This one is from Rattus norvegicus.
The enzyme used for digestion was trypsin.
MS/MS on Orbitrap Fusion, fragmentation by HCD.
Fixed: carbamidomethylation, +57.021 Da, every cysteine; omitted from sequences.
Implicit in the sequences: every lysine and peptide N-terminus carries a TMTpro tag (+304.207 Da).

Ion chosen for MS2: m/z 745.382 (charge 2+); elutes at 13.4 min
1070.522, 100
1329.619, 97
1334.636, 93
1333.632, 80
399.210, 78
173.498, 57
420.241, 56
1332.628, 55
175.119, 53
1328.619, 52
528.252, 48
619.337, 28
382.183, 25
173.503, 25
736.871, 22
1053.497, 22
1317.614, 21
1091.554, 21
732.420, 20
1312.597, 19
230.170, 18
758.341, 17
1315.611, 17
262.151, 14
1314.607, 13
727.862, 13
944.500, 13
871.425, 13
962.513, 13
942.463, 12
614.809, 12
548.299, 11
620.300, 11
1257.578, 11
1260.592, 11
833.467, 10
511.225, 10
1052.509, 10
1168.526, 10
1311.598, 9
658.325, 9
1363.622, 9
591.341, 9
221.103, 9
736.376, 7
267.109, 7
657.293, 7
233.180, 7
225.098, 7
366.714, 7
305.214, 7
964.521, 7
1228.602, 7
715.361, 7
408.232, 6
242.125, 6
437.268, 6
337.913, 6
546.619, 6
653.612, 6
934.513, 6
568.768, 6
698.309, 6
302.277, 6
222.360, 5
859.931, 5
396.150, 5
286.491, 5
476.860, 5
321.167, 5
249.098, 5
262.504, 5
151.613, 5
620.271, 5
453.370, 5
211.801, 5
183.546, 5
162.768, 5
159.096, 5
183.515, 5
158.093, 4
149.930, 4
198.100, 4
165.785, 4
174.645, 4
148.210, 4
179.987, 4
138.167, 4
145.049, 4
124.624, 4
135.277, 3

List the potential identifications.
DQALTEEHSR 99%

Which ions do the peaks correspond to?
175.12 [y1] | 262.15 [y2] | 399.21 [y3] | 528.25 [y4] | 657.29 [y5] | 758.34 [y6] | 871.43 [y7] | 942.46 [y8] | 1070.52 [y9] | 420.24 [b1] | 548.30 [b2] | 619.34 [b3] | 732.42 [b4] | 833.47 [b5] | 962.51 [b6] | 1091.55 [b7] | 1228.60 [b8] | 614.81 [b8++] | 658.33 [b9++] | 158.09 [y1-NH3] | 382.18 [y3-NH3] | 511.23 [y4-NH3] | 1052.51 [y9-H2O] | 1053.50 [y9-NH3] | 944.50 [b6-H2O] | 591.34 [a3] | 934.51 [a6] | 736.38 [parent-H2O++] | 736.87 [parent-NH3++] | 225.10 [internal HS] | 249.10 [internal EH-H2O] | 267.11 [internal EH] | 396.15 [internal EEH] | 305.21 [tag ion]

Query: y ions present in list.
y1, y2, y3, y4, y5, y6, y7, y8 and y9.

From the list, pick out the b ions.
b1, b2, b3, b4, b5, b6, b7, b8 and b9.

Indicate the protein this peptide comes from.
Alpha-actinin-1 (Actn1, Q9Z1P2), residues 615 to 624.

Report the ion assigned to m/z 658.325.
mz=658.325; ion=b9++; description=the first 9 residues (DQALTEEHS), charge 2+